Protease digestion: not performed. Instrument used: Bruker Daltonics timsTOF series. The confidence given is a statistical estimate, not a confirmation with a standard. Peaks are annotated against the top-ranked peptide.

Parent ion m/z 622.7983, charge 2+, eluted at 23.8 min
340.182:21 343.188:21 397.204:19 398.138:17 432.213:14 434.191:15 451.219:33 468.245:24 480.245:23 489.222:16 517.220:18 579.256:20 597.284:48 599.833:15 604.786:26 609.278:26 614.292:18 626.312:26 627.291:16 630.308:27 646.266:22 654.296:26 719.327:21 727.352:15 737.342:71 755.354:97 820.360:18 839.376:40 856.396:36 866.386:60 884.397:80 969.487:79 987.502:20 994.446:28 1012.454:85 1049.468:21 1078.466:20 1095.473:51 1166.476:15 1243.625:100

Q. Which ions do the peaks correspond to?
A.
  755.354 b7
  1012.454 b9
  884.397 b8
  969.487 y9-H2O
  737.342 b7-H2O
  866.386 b8-H2O
  1095.473 b10-H2O
  597.284 b5
  856.396 a8
  451.219 b4-NH3
  994.446 b9-H2O
  630.308 y6-H2O
  626.312 a6
  654.296 b6
  468.245 b4
  340.182 EPL internal
  987.502 y9
  397.204 PLEG internal
  614.292 p-NH3²⁺
  627.291 PLEGTE internal
  727.352 a7

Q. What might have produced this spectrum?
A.
1. QEPLEGTEQTL: 0.99

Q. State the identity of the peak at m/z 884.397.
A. The peak at m/z 884.397 is the ion b8, which here means the first 8 residues (QEPLEGTE), charge 1+.

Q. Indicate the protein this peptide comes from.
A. Activator of basal transcription 1 (ABT1, Q9ULW3), residues 13 to 23.